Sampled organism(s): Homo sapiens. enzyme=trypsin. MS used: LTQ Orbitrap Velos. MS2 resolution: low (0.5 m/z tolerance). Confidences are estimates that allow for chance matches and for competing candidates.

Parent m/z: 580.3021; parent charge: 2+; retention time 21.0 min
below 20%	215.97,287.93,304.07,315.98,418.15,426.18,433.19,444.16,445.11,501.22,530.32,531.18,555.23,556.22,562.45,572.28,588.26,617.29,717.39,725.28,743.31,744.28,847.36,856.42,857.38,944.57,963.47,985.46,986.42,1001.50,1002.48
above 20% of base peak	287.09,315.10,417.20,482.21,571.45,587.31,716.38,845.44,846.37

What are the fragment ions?
304.07 [y2 +ER], 417.20 [y3 +L], 530.32 [y4 +L], 587.31 [y5 +G], 716.38 [y6 +E], 845.44 [y7 +E], 944.57 [y8 +V], 1001.50 [y9 +G], 501.22 [y9^2+], 215.97 [b3 +TGG], 315.10 [b4 +V], 444.16 [b5 +E], 743.31 [b8 +EGL], 856.42 [b9 +L], 985.46 [b10 +E], 426.18 [b5-18], 555.23 [b6-18], 725.28 [b8-18], 287.09 [a4 or y2-17], 571.45 [p-18^2+], 418.15 [y3 isotope], 445.11 [b5 isotope], 531.18 [y4 isotope], 588.26 [y5 isotope], 717.39 [y6 isotope], 744.28 [b8 isotope], 846.37 [y7 isotope], 857.38 [b9 isotope], 986.42 [b10 isotope], 1002.48 [y9 isotope]

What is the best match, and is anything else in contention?
1. TGGVEEGLLER | 99%

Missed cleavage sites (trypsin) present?
None present.

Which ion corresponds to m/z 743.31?
m/z: 743.31 | Ion: b8 | Description: the first 8 residues (TGGVEEGL), charge 1+